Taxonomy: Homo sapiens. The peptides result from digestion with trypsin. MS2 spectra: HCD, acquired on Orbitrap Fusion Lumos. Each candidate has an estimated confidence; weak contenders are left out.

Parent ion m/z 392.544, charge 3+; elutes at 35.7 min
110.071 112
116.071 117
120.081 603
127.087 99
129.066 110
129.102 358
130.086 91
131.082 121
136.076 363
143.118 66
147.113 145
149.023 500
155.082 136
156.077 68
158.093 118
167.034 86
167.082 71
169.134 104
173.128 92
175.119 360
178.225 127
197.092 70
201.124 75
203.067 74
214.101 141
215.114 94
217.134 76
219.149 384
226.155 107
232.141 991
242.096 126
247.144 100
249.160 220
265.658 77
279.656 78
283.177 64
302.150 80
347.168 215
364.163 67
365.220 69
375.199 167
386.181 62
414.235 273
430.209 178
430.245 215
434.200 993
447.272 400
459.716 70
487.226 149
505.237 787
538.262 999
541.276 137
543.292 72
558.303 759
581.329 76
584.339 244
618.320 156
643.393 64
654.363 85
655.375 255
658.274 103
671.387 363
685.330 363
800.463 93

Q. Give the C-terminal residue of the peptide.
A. R = arginine.

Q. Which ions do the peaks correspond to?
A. 175.119 y1, 232.141 y2, 347.168 y3, 434.200 y4, 505.237 y5, 618.320 y6, 226.155 b2, 283.177 b3, 430.245 b4, 558.303 b5, 279.656 b5 2+, 671.387 b6, 158.093 y1-NH3, 215.114 y2-NH3, 487.226 y5-H2O, 541.276 b5-NH3, 654.363 b6-NH3, 643.393 a6, 127.087 int(PG-CO), 155.082 int(PG), 203.067 int(SD), 302.150 int(PGF), 430.209 int(PGFQ), 543.292 int(PGFQL), 120.081 imm F

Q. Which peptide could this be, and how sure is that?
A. KPGFQLASDGR
Estimated confidence: confident

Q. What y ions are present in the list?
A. y1, y2, y3, y4, y5 and y6.

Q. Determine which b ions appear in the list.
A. b2, b3, b4, b5 and b6.